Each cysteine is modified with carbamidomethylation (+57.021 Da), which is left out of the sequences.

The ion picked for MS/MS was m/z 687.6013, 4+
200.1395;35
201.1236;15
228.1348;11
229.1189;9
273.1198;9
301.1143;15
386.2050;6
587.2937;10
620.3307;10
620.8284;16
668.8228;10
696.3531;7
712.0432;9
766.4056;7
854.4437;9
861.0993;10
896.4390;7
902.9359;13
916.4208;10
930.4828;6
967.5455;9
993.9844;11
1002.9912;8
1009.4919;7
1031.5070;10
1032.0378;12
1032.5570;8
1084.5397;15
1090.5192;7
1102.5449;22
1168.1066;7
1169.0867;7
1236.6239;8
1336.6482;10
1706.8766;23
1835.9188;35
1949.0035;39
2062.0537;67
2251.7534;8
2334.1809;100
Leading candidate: GENLSNALIEKEIYAPAGREMWQK (very likely)
Modified residues: none | Calculated mass: 2746.3748 Da | Intensity explained: 68% | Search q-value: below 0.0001 | Residues whose order the peaks leave open: G1-E2, S5-A7, K11-I13, P16-K24
Annotated peaks: 2334.1809 y20+, 2062.0537 y17+, 1949.0035 y16+, 1835.9188 y15+, 200.1395 int NL-CO, 1706.8766 y14+, 1102.5449 y9+, 1084.5397 y9-H2O+, 301.1143 b3+, 201.1236 int LS, 228.1348 int NL, 587.2937 y10++, 1336.6482 y11+, 668.8228 y11++, 854.4437 y22+++, 273.1198 a3+, 386.2050 int LSNA

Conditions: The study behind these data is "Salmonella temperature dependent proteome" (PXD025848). Species of origin: Salmonella enterica subsp. enterica serovar Typhimurium str. 14028S. Recorded for this sample: strain: 14028s (NCTC 12023); genotype: wild type; material: whole cell lysate; treatment: growth temperature 20 °C; medium: LB medium. The protease used was trypsin. Data acquired on Q Exactive.